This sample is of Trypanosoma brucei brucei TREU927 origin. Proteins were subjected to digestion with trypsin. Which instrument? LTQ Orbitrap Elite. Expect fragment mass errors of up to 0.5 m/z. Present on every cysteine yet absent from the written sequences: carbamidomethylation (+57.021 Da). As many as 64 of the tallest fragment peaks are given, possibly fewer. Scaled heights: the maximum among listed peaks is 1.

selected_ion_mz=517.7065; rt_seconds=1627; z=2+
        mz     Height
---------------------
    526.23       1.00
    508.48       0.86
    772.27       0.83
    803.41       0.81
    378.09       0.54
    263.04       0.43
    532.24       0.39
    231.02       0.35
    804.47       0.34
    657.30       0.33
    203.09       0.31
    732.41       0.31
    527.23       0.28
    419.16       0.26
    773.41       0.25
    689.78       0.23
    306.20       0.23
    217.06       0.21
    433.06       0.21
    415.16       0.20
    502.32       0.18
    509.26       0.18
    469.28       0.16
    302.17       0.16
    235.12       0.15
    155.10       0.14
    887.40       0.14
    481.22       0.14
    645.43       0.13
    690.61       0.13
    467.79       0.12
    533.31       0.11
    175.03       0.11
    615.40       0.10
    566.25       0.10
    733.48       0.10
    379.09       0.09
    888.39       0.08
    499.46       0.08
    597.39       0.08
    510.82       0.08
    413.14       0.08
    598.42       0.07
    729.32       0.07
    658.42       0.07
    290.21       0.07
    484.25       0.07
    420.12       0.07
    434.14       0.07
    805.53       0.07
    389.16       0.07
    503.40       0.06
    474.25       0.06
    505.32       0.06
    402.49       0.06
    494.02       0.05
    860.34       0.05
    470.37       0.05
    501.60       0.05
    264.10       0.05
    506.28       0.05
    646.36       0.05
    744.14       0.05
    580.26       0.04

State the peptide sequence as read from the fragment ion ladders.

Precursor m/z 517.7065, charge 2+, neutral mass 1033.398 Da.

The y series is read from the C-terminus and starts from water plus a proton (19.018):
y1 175.03: +156.01 = R
y2 306.20: +131.17 = M
y3 469.28: +163.08 = Y
y4 526.23: +56.95 = G
y5 657.30: +131.07 = M
y6 772.27: +114.97 = D
y7 887.40: +115.13 = D
Final y -> MH+: 147.01 = F

The b ions, taken from the N-terminus, build up from a proton (1.007):
b2 263.04: +262.03 = a gap that fits D + F, or D + M(+15.99), or M + M, or V + Y (order open)
b3 378.09: +115.05 = D
b5 566.25: +188.16 = a gap that fits G + M, or S + T (order open)
b6 729.32: +163.07 = Y
b7 860.34: +131.02 = M
MH+ less water exceeds the last b ion by 156.06, corresponding to R

The matched sequence, FDDMGYMR, has a theoretical mass of 1033.400 Da.

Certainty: 0.99
Annotated peaks: 526.23 is y4, 508.48 is p-18^2, 772.27 is y6, 378.09 is b3, 263.04 is b2, 657.30 is y5, 527.23 is y4+i, 773.41 is y6+i, 306.20 is y2, 469.28 is y3, 235.12 is a2, 887.40 is y7, 481.22 is a4, 175.03 is y1, 566.25 is b5, 379.09 is b3+i, 888.39 is y7+i, 729.32 is b6, 658.42 is y5+i, 860.34 is b7, 470.37 is y3+i